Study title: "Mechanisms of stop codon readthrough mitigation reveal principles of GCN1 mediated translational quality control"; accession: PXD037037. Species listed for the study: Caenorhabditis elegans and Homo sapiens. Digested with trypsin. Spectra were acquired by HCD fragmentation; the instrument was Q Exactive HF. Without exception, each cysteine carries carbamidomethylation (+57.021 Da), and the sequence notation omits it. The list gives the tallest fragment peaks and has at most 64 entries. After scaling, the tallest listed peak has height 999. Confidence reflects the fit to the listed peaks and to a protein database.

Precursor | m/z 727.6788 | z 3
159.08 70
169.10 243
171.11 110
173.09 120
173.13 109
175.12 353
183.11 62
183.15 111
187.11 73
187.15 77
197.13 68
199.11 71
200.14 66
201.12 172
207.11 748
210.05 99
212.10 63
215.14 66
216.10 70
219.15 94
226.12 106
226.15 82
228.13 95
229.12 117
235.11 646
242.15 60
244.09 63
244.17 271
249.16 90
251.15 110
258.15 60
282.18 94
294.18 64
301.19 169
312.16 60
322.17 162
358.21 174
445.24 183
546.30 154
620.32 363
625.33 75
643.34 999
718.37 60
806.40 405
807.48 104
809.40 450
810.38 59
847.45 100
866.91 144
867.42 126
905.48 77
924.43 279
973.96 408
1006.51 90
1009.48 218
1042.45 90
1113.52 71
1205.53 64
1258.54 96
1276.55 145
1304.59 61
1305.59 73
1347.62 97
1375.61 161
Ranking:
- YAVDDYREYTVYPTSGGPK (confidence 99%)
Theoretical neutral mass: 2180.0062 Da
Matched intensity: 65%
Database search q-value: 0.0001
From protein: C2H2-type domain-containing protein (lin-38, O45950)
Position in protein: 148-166
Measured neutral mass: 2180.015 Da
Fragment assignments:
159.08 70 unknown
169.10 243 unknown
171.11 110 internal AV
173.09 120 unknown
173.13 109 internal TV-CO
175.12 353 unknown
183.11 62 internal TV-H2O
183.15 111 unknown
187.11 73 unknown
187.15 77 unknown
197.13 68 unknown
199.11 71 internal PT
200.14 66 unknown
201.12 172 internal TV
207.11 748 a(2)
210.05 99 unknown
212.10 63 internal GGP
215.14 66 unknown
216.10 70 unknown
219.15 94 unknown
226.12 106 unknown
226.15 82 y(2)-H2O
228.13 95 unknown
229.12 117 unknown
235.11 646 b(2)
242.15 60 unknown
244.09 63 unknown
244.17 271 y(2)
249.16 90 unknown
251.15 110 unknown
258.15 60 unknown
282.18 94 unknown
294.18 64 unknown
301.19 169 y(3)
312.16 60 unknown
322.17 162 y(7)(2+)
358.21 174 y(4)
445.24 183 y(5)
546.30 154 y(6)
620.32 363 unknown
625.33 75 y(7)-H2O
643.34 999 y(7)
718.37 60 unknown
806.40 405 y(8)
807.48 104 unknown
809.40 450 y(14)(2+)
810.38 59 unknown
847.45 100 unknown
866.91 144 y(15)(2+)
867.42 126 unknown
905.48 77 y(9)
924.43 279 y(16)(2+)
973.96 408 y(17)(2+)
1006.51 90 y(10)
1009.48 218 y(18)(2+)
1042.45 90 unknown
1113.52 71 unknown
1205.53 64 unknown
1258.54 96 b(10)-H2O
1276.55 145 b(10)
1304.59 61 unknown
1305.59 73 unknown
1347.62 97 a(11)
1375.61 161 b(11)